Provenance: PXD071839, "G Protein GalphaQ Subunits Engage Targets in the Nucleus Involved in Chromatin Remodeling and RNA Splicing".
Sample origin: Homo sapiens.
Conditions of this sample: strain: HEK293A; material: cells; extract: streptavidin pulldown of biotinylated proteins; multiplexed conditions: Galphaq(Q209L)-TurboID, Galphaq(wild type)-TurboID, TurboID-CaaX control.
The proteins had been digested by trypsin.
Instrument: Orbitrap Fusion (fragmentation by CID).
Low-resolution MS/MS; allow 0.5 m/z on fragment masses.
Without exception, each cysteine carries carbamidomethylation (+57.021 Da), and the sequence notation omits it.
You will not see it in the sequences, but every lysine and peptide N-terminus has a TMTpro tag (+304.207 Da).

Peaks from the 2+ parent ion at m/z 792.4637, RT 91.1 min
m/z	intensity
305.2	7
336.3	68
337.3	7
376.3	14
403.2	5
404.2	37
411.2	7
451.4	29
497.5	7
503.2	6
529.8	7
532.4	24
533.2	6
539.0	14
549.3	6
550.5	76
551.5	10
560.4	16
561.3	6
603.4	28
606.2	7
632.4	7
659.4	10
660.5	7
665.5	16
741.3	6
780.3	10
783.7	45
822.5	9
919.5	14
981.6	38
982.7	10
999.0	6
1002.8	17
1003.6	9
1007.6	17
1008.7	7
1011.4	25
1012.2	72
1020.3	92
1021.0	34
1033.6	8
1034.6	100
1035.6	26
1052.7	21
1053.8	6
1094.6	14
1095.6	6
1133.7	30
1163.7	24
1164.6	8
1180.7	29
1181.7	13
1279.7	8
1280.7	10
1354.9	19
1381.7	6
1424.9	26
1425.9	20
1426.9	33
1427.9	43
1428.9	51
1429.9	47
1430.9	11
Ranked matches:
1. VQAGQMDVK 99%
Elemental formula: C56[13C]14H120N14[15N]4O20S; Calculated mass: 1582.8998 Da; Explained intensity: 42%; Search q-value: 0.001; Protein match: Protein AHNAK2 (AHNAK2, Q8IVF2); Precursor neutral mass: 1582.913 Da; Stretches of unproven order: Q5-M6
Marked peaks: 1034.6 [b7] | 550.5 [y2] | 783.7 [precursor-H2O++] | 981.6 [y6] | 404.2 [b1] | 1133.7 [b8] | 451.4 [y1] | 1180.7 [y8] | 603.4 [b3] | 532.4 [b2] | 1163.7 [y8-NH3] | 1052.7 [y7] | 665.5 [y3] | 376.3 [a1] | 919.5 [b6] | 1181.7 [y8 13C] | 551.5 [y2 13C] | 982.7 [y6 13C] | 1164.6 [y8-NH3 13C] | 660.5 [b4] | 632.4 [a4] | 1053.8 [y7 13C]